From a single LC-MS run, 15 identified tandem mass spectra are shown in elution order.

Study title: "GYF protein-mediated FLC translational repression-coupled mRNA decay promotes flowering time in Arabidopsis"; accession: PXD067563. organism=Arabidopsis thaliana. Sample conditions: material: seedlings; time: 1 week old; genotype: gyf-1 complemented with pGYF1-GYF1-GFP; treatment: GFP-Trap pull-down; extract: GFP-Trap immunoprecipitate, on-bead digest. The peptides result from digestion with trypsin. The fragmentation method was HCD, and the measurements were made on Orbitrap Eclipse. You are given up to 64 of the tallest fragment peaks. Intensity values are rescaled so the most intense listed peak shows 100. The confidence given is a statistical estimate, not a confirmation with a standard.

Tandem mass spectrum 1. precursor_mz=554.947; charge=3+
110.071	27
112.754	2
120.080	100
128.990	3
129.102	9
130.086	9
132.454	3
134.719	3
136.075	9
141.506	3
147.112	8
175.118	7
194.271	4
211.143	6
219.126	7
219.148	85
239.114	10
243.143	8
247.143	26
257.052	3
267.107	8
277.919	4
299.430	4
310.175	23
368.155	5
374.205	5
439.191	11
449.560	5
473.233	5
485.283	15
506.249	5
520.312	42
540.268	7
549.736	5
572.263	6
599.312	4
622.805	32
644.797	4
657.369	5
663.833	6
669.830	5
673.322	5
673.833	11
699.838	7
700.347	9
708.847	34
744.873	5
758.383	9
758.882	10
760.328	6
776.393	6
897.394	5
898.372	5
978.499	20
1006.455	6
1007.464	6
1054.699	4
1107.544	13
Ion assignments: 120.08 (imm. F), 219.15 (a2+), 520.31 (y4+), 708.85 (y12++), 622.81 (y10++), 110.07 (imm. H), 247.14 (b2+), 310.18 (y2+), 978.50 (y8+), 1107.54 (y9+), 439.19 (internal-ATHE), 239.11 (internal-TH), 758.88 (y13++ iso1), 136.08 (imm. Y), 758.38 (y13++), 129.10 (y1-H2O+), 130.09 (y1-NH3+), 147.11 (y1+), 267.11 (internal-HE), 699.84 (y12-H2O++), 211.14 (internal-PI), 1007.46 (b9+ iso1), 572.26 (b10++), 1006.46 (b9+), 374.21 (internal-PIY), 368.16 (internal-THE), 657.37 (y5+), 673.32 (y11++)
Ranked matches:
1) FVATHESYAHPIYK (prob. 0.99)
Backbone bonds with an ion: 10 of 13
Order not fixed by the main ion series: S7-A9, P11-I12

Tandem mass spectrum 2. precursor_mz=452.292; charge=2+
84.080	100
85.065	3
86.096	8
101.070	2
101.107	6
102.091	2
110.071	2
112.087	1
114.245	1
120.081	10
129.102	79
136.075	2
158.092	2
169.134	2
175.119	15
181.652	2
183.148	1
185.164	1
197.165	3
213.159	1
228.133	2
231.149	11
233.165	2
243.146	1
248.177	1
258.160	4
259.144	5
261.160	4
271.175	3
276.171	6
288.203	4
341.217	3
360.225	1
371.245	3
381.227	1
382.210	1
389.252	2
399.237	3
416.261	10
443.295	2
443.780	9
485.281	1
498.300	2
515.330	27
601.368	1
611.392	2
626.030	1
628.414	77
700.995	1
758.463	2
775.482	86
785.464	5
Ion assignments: 84.08 (imm. K-NH3), 775.48 (y6+), 628.41 (y5+), 515.33 (y4+), 175.12 (y1+), 416.26 (y3+), 120.08 (imm. F), 443.78 (parent-NH3++), 86.10 (imm. L/I), 276.17 (b2+), 101.11 (a1+), 259.14 (b2-NH3+), 288.20 (y2+), 261.16 (internal-FL), 258.16 (b2-H2O+), 371.25 (b3-H2O+), 341.22 (internal-LVQ), 399.24 (y3-NH3+), 271.18 (y2-NH3+), 233.17 (internal-FL-CO), 228.13 (internal-VQ), 101.07 (imm. Q), 158.09 (y1-NH3+), 389.25 (b3+), 611.39 (y5-NH3+), 498.30 (y4-NH3+), 248.18 (a2+), 185.16 (internal-LV-CO), 360.23 (internal-FLV), 213.16 (internal-LV), 112.09 (imm. R-NH3)
Ranked matches:
1) KFLVQLR (prob. 0.99)
Backbone bonds with an ion: 6 of 6
Order not fixed by the main ion series: none

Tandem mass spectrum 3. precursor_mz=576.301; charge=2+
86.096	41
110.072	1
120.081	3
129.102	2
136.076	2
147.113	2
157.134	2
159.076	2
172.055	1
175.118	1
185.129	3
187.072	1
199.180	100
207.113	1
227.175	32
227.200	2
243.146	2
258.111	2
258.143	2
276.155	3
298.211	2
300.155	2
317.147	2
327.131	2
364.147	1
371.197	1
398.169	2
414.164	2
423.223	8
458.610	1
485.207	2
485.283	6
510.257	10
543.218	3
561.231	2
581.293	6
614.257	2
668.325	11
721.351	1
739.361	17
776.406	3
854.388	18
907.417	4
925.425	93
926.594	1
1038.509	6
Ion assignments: 199.18 (a2+), 925.43 (y9+), 86.10 (imm. L/I), 227.18 (b2+), 854.39 (y8+), 739.36 (y7+), 668.33 (y6+), 510.26 (y4+), 423.22 (y3+), 581.29 (y5+), 1038.51 (y10+), 907.42 (y9-H2O+), 276.16 (y2+), 120.08 (imm. F), 185.13 (internal-IA), 298.21 (b3+), 157.13 (internal-IA-CO), 258.14 (y2-H2O+), 129.10 (y1-H2O+), 159.08 (internal-AS), 258.11 (internal-ADA), 300.16 (internal-IAD), 147.11 (y1+), 317.15 (internal-ASAS), 721.35 (y7-H2O+), 364.15 (internal-SFE), 187.07 (internal-AD)
Ranked matches:
1) LIADASASFEK (prob. 0.99)
Backbone bonds with an ion: 10 of 10
Order not fixed by the main ion series: none

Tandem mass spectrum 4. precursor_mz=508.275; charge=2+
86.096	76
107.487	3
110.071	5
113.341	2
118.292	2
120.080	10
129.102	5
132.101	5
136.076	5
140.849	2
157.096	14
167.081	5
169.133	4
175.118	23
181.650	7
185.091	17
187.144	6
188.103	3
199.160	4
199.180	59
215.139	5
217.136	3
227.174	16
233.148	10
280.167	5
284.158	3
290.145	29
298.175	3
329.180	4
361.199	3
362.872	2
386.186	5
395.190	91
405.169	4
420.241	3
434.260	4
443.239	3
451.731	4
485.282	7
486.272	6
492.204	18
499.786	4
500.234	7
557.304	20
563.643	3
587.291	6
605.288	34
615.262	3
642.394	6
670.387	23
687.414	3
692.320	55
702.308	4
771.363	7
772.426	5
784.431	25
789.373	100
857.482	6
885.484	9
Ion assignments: 789.37 (y7+), 395.19 (y7++), 86.10 (imm. L/I), 199.18 (a2+), 692.32 (y6+), 605.29 (y5+), 290.15 (y2+), 175.12 (y1+), 492.20 (y4+), 185.09 (internal-PS), 227.17 (b2+), 157.10 (internal-PS-CO), 500.23 (internal-PSLSD), 771.36 (y7-H2O+), 167.08 (internal-PS-H2O), 280.17 (internal-LPS-H2O), 386.19 (y7-H2O++), 405.17 (y3+), 451.73 (y8++), 615.26 (internal-PSLSDD), 298.18 (internal-LPS)
Ranked matches:
1) ILPSLSDDR (prob. 0.99)
Backbone bonds with an ion: 8 of 8
Order not fixed by the main ion series: none

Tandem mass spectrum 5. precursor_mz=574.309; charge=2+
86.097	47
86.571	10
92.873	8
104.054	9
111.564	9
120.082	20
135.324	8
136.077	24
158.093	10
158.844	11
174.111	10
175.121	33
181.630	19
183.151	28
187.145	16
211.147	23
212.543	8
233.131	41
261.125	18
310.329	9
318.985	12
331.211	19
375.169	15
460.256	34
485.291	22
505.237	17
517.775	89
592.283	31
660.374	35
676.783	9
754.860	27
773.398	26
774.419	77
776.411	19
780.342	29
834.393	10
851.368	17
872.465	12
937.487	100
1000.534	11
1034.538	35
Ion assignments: 937.49 (y8+), 517.78 (y9++), 774.42 (y7+), 86.10 (imm. L/I), 233.13 (internal-PY-CO), 660.37 (y6+), 1034.54 (y9+), 460.26 (y4+), 175.12 (y1+), 183.15 (a2+), 136.08 (imm. Y), 211.15 (b2+), 331.21 (y3+), 261.13 (internal-PY), 375.17 (internal-PYN), 158.09 (y1-NH3+)
Ranked matches:
1) LPYNSIEGVR (prob. 0.99)
Backbone bonds with an ion: 7 of 9
Order not fixed by the main ion series: S5-I6, G8-V9

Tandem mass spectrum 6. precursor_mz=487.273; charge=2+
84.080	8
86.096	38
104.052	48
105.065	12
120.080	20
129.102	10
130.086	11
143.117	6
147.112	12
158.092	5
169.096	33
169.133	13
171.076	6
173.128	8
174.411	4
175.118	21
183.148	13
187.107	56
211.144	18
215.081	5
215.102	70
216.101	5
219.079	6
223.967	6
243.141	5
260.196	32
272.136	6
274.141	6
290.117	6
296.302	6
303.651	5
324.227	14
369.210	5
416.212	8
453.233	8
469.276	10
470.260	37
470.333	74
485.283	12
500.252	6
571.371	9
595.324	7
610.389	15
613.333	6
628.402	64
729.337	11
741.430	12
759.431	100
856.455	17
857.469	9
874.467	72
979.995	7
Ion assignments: 759.43 (y7+), 470.33 (y4+), 874.47 (y8+), 215.10 (b2+), 628.40 (y6+), 187.11 (a2+), 104.05 (imm. M), 86.10 (imm. L/I), 260.20 (y2+), 211.14 (internal-PI), 856.46 (y8-H2O+), 610.39 (y6-H2O+), 324.23 (internal-PIL), 183.15 (internal-PI-CO), 147.11 (y1+), 741.43 (y7-H2O+), 130.09 (y1-NH3+), 129.10 (y1-H2O+), 84.08 (imm. K-NH3), 290.12 (internal-MGT), 369.21 (internal-GTPI)
Ranked matches:
1) VDMGTPILK (prob. 0.99)
Backbone bonds with an ion: 6 of 8
Order not fixed by the main ion series: G4-T5, P6-I7

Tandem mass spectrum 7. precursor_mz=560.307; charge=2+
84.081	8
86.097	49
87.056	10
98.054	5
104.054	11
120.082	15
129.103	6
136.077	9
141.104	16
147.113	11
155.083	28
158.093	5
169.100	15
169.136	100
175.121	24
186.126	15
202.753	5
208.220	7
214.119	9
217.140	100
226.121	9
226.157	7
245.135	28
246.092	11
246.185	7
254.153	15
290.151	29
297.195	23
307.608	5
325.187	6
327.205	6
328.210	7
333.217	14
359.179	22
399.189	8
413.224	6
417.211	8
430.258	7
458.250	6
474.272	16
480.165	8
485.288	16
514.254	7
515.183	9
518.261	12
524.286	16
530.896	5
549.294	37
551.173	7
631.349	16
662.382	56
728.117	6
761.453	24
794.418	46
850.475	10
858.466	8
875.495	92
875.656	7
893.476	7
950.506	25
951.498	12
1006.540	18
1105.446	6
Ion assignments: 217.14 (a2+), 875.50 (y8+), 662.38 (y6+), 86.10 (imm. L/I), 549.29 (y5+), 245.14 (b2+), 761.45 (y7+), 359.18 (b3+), 1006.54 (y9+), 186.13 (internal-NV-CO), 333.22 (y3+), 246.09 (internal-MN), 104.05 (imm. M), 147.11 (y1+), 87.06 (imm. N), 214.12 (internal-NV), 858.47 (y8-NH3+), 84.08 (imm. K-NH3), 246.19 (y2+), 458.25 (b4+), 327.21 (internal-NVI), 129.10 (y1-H2O+)
Ranked matches:
1) LMNVISESVK (prob. 0.99)
Backbone bonds with an ion: 8 of 9
Order not fixed by the main ion series: S6-E7

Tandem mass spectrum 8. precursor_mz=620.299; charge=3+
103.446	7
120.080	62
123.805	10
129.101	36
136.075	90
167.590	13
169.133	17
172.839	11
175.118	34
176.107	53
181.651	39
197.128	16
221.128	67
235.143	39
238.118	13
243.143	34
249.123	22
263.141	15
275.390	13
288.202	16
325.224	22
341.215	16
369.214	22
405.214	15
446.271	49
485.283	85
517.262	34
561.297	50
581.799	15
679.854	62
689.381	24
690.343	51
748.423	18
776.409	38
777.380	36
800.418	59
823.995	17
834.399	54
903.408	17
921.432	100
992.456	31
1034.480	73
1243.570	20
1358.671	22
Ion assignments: 921.43 (y9+), 136.08 (imm. Y), 221.13 (a2+), 120.08 (imm. F), 834.40 (y8+), 690.34 (y6+), 561.30 (y5+), 446.27 (y4+), 777.38 (y7+), 175.12 (y1+), 992.46 (y10+), 369.21 (internal-PTGL), 249.12 (b2+), 903.41 (y9-H2O+), 288.20 (y2+)
Ranked matches:
1) FTPTGLSYASGSEDGTIR (prob. 0.99)
Backbone bonds with an ion: 10 of 17
Order not fixed by the main ion series: F1-T2, P3-Y8, G15-T16

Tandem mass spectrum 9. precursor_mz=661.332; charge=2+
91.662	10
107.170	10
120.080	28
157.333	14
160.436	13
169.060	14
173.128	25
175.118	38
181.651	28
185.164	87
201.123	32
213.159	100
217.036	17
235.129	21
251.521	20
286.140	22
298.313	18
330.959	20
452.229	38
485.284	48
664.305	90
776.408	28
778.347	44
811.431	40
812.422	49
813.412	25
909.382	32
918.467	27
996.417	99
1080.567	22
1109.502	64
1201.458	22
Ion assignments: 213.16 (b2+), 996.42 (y8+), 664.31 (y5+), 185.16 (a2+), 1109.50 (y9+), 778.35 (y6+), 452.23 (y3+), 175.12 (y1+), 201.12 (internal-LS), 909.38 (y7+), 173.13 (internal-LS-CO)
Ranked matches:
1) VLLSMNPDNYR (prob. 0.99)
Backbone bonds with an ion: 7 of 10
Order not fixed by the main ion series: V1-L2, P7-D8, N9-Y10

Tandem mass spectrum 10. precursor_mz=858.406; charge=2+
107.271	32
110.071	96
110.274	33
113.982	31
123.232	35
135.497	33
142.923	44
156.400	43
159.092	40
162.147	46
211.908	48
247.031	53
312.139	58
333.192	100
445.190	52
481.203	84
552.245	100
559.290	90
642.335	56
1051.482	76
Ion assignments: 333.19 (y2+), 552.25 (b5+), 110.07 (imm. H), 559.29 (y4+), 481.20 (b4+), 1051.48 (y9+), 159.09 (imm. W)
Ranked matches:
1) DLHDAIASGNYPEWK (prob. 0.90)
Backbone bonds with an ion: 5 of 14
Order not fixed by the main ion series: D1-D4, A7-Y11, P12-E13, W14-K15

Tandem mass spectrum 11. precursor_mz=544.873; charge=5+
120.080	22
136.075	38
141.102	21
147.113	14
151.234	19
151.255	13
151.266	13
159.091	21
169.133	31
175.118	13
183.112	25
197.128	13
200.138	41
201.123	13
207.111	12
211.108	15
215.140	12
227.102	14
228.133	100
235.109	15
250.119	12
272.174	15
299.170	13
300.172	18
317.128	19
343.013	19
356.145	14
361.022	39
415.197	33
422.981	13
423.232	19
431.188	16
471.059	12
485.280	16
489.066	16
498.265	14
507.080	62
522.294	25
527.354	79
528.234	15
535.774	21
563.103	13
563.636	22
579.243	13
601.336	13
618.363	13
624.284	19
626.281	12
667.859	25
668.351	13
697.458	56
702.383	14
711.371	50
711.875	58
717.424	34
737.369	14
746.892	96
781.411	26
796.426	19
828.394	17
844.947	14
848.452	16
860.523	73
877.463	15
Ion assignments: 746.89 (y12++), 711.88 (y11++ iso1), 711.37 (y11++), 136.08 (imm. Y), 415.20 (b3+), 522.29 (y8++), 667.86 (y10++), 563.64 (y14+++), 159.09 (imm. W), 796.43 (y13++), 300.17 (b2+), 272.17 (y2+), 498.27 (y12+++), 844.95 (y14++), 175.12 (y1+)
Ranked matches:
1) LWDINMDSGPVASYQVHEHLRPR (prob. 0.90)
Backbone bonds with an ion: 10 of 22
Order not fixed by the main ion series: L1-W2, I4-G9, Y14-Q15, V16-R21

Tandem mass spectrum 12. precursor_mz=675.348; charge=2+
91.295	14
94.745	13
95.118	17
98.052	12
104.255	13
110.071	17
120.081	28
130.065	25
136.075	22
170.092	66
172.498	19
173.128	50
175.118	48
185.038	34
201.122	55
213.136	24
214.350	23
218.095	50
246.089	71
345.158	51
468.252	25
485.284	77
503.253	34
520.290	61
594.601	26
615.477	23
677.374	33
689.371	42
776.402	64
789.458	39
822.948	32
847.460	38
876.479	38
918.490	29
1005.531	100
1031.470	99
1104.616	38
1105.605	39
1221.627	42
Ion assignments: 1005.53 (y9+), 246.09 (b2+), 520.29 (y4+), 345.16 (b3+), 218.10 (a2+), 175.12 (y1+), 789.46 (y7+), 120.08 (imm. F)
Ranked matches:
1) NMVESLGVPTFR (prob. 0.99)
Backbone bonds with an ion: 5 of 11
Order not fixed by the main ion series: N1-M2, E4-S5, L6-V8, P9-F11

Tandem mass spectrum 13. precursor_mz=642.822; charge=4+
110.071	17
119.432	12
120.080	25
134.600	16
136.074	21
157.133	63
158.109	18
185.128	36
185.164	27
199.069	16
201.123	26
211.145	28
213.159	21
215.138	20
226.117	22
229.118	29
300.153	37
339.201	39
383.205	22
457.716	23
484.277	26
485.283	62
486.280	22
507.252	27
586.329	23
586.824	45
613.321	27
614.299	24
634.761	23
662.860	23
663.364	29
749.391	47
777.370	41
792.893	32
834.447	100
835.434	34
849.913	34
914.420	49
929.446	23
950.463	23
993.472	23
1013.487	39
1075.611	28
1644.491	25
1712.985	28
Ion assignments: 157.13 (a2+), 914.42 (y8+), 777.37 (y7+), 1013.49 (y9+), 300.15 (internal-LAD), 185.13 (b2+), 849.91 (y16++), 663.36 (y12++ iso1), 613.32 (y11++), 507.25 (y9++), 484.28 (b5+), 614.30 (y6+), 662.86 (y12++), 457.72 (y8++), 993.47 (y19++), 136.07 (imm. Y), 110.07 (imm. H)
Ranked matches:
1) ALADLVESADSGDVLVVHYSGHGTR (prob. 0.90)
Backbone bonds with an ion: 10 of 24
Order not fixed by the main ion series: A1-L2, A3-L5, E7-A9, D10-D13, L15-V16, S20-R25

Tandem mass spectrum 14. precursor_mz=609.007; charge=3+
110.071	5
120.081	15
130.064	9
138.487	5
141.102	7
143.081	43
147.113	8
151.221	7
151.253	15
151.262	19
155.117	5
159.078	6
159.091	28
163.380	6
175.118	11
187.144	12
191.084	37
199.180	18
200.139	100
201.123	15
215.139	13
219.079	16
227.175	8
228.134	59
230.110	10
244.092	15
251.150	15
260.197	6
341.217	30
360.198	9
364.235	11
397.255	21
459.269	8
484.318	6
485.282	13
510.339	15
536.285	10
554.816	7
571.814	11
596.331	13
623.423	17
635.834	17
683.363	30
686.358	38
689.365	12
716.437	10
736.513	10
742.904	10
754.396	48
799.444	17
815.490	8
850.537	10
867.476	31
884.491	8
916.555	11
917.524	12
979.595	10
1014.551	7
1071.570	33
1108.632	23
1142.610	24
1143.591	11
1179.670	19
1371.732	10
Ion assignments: 200.14 (a2+), 228.13 (b2+), 754.40 (y7+), 143.08 (internal-AA), 686.36 (y14++), 1071.57 (y10+), 867.48 (y8+), 341.22 (b3+), 683.36 (y6+), 1142.61 (y11+), 199.18 (internal-IL-CO), 635.83 (y13++), 799.44 (y16++), 120.08 (imm. F), 215.14 (internal-IT), 596.33 (y5+), 187.14 (internal-IT-CO), 175.12 (y1+), 571.81 (y11++), 742.90 (y15++), 1371.73 (y14+), 536.29 (y10++), 360.20 (y3+), 459.27 (y4+), 227.18 (internal-IL), 1014.55 (y9+), 159.08 (internal-TG), 110.07 (imm. H)
Ranked matches:
1) NILITGAAGFIASHVANR (prob. 0.99)
Backbone bonds with an ion: 14 of 17
Order not fixed by the main ion series: N1-I2, G6-A7, A16-N17

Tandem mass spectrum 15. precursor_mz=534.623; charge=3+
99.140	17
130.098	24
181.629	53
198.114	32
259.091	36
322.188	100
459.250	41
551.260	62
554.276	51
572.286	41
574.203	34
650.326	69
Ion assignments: 322.19 (y2+), 650.33 (y5+), 551.26 (y4+), 554.28 (b5-H2O+), 459.25 (y8++), 572.29 (b5+), 259.09 (internal-EE)
Ranked matches:
1) LSIEEIPGIVNDFR (prob. 0.90)
Backbone bonds with an ion: 5 of 13
Order not fixed by the main ion series: L1-E5, P7-I9, N11-D12, F13-R14